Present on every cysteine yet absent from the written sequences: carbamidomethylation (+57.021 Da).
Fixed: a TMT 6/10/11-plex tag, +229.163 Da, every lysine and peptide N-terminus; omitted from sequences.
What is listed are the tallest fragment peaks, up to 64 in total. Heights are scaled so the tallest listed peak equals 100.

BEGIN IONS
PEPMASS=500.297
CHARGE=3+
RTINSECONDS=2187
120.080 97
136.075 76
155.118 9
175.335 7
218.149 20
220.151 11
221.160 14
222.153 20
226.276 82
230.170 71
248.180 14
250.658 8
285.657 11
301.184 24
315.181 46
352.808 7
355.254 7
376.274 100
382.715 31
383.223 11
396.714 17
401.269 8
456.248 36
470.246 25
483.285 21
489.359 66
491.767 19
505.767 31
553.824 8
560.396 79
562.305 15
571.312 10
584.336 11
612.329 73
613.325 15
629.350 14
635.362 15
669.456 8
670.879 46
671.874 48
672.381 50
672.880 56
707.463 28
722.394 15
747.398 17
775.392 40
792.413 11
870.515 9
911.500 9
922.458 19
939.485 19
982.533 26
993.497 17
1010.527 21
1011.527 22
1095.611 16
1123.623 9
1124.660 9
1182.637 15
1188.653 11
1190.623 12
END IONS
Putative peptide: GRGEYFAIK, 0.99
Calculated mass: 1497.8709 Da; Explained intensity: 61%; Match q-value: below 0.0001; Order not shown by the fragments: G1-R2
Fragment ions: 376.274 (y1) | 120.080 (F immonium) | 560.396 (y3) | 136.075 (Y immonium) | 612.329 (b4-NH3) | 230.170 (whole tag) | 489.359 (y2) | 315.181 (b4^2+) | 775.392 (b5-NH3) | 505.767 (b7^2+) | 707.463 (y4) | 982.533 (y6-NH3) | 470.246 (b6^2+) | 1011.527 (b7 iso1) | 483.285 (b3-NH3) | 1010.527 (b7) | 222.153 (b2^2+) | 491.767 (y6-NH3^2+) | 922.458 (b6-NH3) | 939.485 (b6) | 993.497 (b7-NH3) | 396.714 (b5^2+) | 1095.611 (a8) | 562.305 (b8^2+) | 629.350 (b4) | 792.413 (b5) | 1123.623 (b8) | 870.515 (y5) | 250.658 (b3^2+)

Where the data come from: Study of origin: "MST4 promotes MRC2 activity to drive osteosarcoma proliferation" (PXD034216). The sample originates from Homo sapiens. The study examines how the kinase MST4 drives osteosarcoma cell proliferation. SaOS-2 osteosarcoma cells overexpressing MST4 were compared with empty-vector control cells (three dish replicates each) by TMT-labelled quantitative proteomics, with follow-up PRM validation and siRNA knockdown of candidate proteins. The sample: strain: SaOS-2; material: osteosarcoma cells; tmt mix: MST4 overexpression and empty vector control, three replicates each. The sample was digested using trypsin. Mass spectrometer Orbitrap Fusion, fragmentation HCD.